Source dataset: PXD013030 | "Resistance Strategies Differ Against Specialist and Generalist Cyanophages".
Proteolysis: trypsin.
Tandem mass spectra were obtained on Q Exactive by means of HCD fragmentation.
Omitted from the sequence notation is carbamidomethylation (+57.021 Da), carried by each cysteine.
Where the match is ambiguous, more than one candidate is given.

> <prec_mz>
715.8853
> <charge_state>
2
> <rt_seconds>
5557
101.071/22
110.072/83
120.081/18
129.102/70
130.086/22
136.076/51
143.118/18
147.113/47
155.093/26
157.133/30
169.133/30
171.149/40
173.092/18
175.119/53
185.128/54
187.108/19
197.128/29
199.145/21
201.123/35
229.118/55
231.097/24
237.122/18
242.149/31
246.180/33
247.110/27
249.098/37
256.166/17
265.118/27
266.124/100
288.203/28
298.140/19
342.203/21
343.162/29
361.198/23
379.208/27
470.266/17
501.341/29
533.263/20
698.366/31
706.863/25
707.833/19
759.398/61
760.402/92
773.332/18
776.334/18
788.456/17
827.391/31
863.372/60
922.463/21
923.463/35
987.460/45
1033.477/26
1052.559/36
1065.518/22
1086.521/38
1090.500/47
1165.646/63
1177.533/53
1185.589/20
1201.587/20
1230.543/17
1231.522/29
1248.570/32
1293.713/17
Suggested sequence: HQLTYATDGVVVK (near certain)
Calculated mass: 1429.7565 Da
Cleavages seen: 9 of 12
Precursor neutral mass: 1429.756 Da
Residues the ladder does not order: T4-Y5, A6-D8
Fragment assignments: 147.113: y_1 | 246.180: y_2 | 501.341: y_5 | 788.456: y_8 | 1052.559: y_10 | 1165.646: y_11 | 1293.713: y_12 | 266.124: b_2 | 379.208: b_3 | 987.460: b_9 | 1086.521: b_10 | 1185.589: b_11 | 129.102: y_1-H2O | 130.086: y_1-NH3 | 249.098: b_2-NH3 | 361.198: b_3-H2O | 256.166: int GVV | 101.071: Imm-Q | 110.072: Imm-H | 136.076: Imm-Y